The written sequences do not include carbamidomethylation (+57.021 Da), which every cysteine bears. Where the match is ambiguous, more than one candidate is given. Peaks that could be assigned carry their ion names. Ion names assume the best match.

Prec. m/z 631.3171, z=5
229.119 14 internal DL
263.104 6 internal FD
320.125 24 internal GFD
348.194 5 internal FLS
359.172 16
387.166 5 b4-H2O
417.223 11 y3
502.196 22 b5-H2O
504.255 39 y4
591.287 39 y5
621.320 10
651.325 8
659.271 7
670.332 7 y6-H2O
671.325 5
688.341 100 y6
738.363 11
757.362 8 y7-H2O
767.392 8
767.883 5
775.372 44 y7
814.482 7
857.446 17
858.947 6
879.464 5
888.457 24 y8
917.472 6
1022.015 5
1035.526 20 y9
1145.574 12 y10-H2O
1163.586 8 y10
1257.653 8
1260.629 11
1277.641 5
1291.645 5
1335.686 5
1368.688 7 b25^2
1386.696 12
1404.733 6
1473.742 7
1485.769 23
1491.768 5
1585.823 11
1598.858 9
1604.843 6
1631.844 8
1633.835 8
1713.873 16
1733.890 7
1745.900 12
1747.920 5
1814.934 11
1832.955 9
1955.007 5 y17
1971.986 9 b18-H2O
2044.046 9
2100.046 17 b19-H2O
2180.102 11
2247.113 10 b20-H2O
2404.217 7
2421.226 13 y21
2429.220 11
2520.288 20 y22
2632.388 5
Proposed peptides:
  EAGFDLVELHSAHGYLLHQFLSPSSNQR, 90%
Modifications: none | Chemical formula: C141H210N40O43 | Calculated mass: 3151.5475 Da | Matched intensity: 57% | Observed mass: 3151.549 Da

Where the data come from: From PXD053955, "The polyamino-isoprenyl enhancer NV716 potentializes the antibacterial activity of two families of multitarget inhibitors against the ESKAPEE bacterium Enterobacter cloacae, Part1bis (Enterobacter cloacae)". Taxon: Enterobacter cloacae. The sample: strain: ATCC 23355; material: cell lysate; extract: streptavidin enrichment of click-labelled proteins. Peptides were generated by digestion with trypsin. Run on Q Exactive Plus. Fragment peaks have been charge-reduced to 1+ wherever their charge could be determined.